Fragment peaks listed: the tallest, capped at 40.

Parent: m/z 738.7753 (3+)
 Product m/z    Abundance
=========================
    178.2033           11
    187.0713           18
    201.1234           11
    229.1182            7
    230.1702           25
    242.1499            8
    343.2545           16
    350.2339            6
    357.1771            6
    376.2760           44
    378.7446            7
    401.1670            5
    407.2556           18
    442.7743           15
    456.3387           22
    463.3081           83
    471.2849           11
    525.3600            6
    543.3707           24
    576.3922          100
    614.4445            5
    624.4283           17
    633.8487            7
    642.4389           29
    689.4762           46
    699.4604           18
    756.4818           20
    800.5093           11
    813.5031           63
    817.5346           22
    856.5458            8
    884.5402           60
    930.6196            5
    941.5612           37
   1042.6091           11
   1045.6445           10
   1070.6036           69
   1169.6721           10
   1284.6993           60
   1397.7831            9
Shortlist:
1. [+229.1629]-ILSVGGGAGEVDLQILSK[+229.1629] - very high, 99%
Modified residues: a TMT 6/10/11-plex tag on the N-terminus and a TMT 6/10/11-plex tag on K18 | Chemical formula: C93[13C]8H174N22[15N]2O30 | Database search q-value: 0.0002 | Source protein: Histamine N-methyltransferase (Hnmt, Q91VF2) | Neutral mass: 2213.304 Da | Order taken from the database: none
Peaks accounted for: int(GE) at 187.0713, int(LS) at 201.1234, int(EV) at 229.1182, cleaved tag at 230.1702, int(LQ) at 242.1499, b1 at 343.2545, int(DLQ) at 357.1771, y1 at 376.2760, int(GEVD) at 401.1670, b2 at 456.3387, y2 at 463.3081, b3-H2O at 525.3600, b3 at 543.3707, y3 at 576.3922, a4 at 614.4445, b4-H2O at 624.4283, b4 at 642.4389, y4 at 689.4762, b5 at 699.4604, b6 at 756.4818, y5-NH3 at 800.5093, b7 at 813.5031, y5 at 817.5346, a8 at 856.5458, b8 at 884.5402, y6 at 930.6196, b9 at 941.5612, a10 at 1042.6091, y7 at 1045.6445, b10 at 1070.6036, b11 at 1169.6721, b12 at 1284.6993, b13 at 1397.7831

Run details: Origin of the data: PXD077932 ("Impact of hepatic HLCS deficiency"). The sample was taken from Mus musculus. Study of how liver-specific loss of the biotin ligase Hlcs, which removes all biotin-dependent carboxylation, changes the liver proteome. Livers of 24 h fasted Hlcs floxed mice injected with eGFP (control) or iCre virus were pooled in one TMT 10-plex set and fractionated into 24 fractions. The sample: run type: fraction series; material: liver; genotype: Hlcs floxed; time: 24 h fasted; tmt mix: eGFP-injected control and iCre-injected Hlcs liver knockout; fraction: 11. Digestion enzyme: trypsin. These are HCD spectra acquired on Orbitrap Fusion Lumos.